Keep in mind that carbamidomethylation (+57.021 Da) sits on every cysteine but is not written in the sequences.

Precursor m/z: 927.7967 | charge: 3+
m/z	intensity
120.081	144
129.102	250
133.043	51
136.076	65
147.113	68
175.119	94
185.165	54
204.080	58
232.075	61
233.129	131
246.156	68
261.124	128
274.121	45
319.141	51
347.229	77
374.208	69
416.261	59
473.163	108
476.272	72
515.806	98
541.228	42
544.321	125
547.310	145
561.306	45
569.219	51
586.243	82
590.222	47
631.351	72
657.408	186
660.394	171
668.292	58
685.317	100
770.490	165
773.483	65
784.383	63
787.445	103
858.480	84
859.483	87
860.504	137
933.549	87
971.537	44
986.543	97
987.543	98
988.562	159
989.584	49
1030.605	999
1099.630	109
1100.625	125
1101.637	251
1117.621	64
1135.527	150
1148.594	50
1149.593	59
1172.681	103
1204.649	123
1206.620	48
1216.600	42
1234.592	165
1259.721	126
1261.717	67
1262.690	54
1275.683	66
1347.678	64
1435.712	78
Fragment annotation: y1 +K 147.113; y3 +TV 347.229; y4 +E 476.272; y5 +A 547.310; y6 +I 660.394; y7 +I 773.483; y8 +S 860.504; y9 +Q 988.562; y10 +E 1117.621; y11 +S 1204.649; y12 +A 1275.683; y13 +C 1435.712; y1-H2O 129.102; y9-NH3 971.537; b12-NH3 1216.600; immonium F 120.081; immonium C(cam) 133.043
Call: KVIGSDTFDNGVICASEQSIIAETVK (90%)
Calculated mass: 2780.3902 Da
Mass error: -7.9 ppm
Share of listed intensity explained: 26%
Measured neutral mass: 2780.368 Da
Stretches of unproven order: K1-I13, T24-V25

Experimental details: Cell pellets lysed by bead beating in TEAB/NaDOC/B-PER, TCA precipitation, reduction, alkylation, trypsin digestion, HLB SPE; nanoLC C18 (EASY-nLC 1200) with Q Exactive Plus Orbitrap, DDA top 10, label-free quantification. Experimental condition: organism: Clostridium kluyveri-dominated enrichment culture; material: cell pellet; medium: mineral medium. The enzyme used for digestion was trypsin. Ion dissociation was performed by HCD.